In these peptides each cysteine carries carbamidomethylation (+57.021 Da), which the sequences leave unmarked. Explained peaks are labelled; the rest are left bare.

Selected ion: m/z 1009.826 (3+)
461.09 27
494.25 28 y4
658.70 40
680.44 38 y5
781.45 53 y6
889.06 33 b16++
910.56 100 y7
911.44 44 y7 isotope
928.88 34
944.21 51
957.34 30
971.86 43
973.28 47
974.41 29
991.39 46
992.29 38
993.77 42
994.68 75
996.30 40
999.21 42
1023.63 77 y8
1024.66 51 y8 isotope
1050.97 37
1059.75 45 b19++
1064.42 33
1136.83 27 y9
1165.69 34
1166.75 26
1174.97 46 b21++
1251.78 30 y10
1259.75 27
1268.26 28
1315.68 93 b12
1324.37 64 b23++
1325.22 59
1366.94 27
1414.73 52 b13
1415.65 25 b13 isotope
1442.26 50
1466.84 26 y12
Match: LEADHEYLTEGGVFTNDLIETWISFK (near certain, 99%)
Calculated monoisotopic mass: 3026.4549 Da
Share of listed intensity explained: 48%
Protein: Glutamine synthetase (glnA1, P9WN39)
Position in protein: 430-455
Order not shown by the fragments: L1-G12, T15-N16, S24-K26

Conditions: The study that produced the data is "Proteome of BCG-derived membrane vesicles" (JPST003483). The material is from Mycobacterium tuberculosis variant bovis BCG. Conditions of this sample: strain: BCG; material: membrane vesicles; extract: SDS-PAGE in-gel tryptic digest. Enzyme: trypsin. Which instrument? LTQ Orbitrap Velos Pro. Fragments were measured at unit resolution, so match them within 0.5 m/z.